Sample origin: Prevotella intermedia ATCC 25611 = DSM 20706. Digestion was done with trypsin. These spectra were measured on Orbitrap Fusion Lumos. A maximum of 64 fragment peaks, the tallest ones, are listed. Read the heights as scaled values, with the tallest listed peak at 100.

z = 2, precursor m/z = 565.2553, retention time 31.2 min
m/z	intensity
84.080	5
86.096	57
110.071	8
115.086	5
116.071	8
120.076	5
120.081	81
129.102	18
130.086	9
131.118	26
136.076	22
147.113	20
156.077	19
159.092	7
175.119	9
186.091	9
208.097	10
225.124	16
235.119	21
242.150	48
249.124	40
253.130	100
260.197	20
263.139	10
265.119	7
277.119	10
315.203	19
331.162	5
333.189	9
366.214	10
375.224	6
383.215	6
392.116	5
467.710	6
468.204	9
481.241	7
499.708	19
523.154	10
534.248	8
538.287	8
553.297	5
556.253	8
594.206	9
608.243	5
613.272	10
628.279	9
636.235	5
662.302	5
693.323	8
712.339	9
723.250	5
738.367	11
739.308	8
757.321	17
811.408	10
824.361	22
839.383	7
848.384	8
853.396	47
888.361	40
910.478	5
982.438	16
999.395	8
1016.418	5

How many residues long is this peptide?
Length: 9 residues.

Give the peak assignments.
- 253.13: y2
- 86.10: imm L/I
- 242.15: b2
- 888.36: y7
- 824.36: y7-CH4SO
- 235.12: y2-H2O
- 499.71: y8-H2O(2+)
- 156.08: y1
- 757.32: y6
- 225.12: b2-NH3
- 523.15: MEM[+15.9949]D internal
- 366.21: y3
- 628.28: y5
- 999.40: y8-NH3
- 110.07: imm H
- 739.31: y6-H2O
- 693.32: y6-CH4SO
- 556.25: precursor-H2O(2+)
- 481.24: y4
- 1016.42: y8

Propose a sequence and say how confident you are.
LQMEM[+15.9949]DLPH (confident)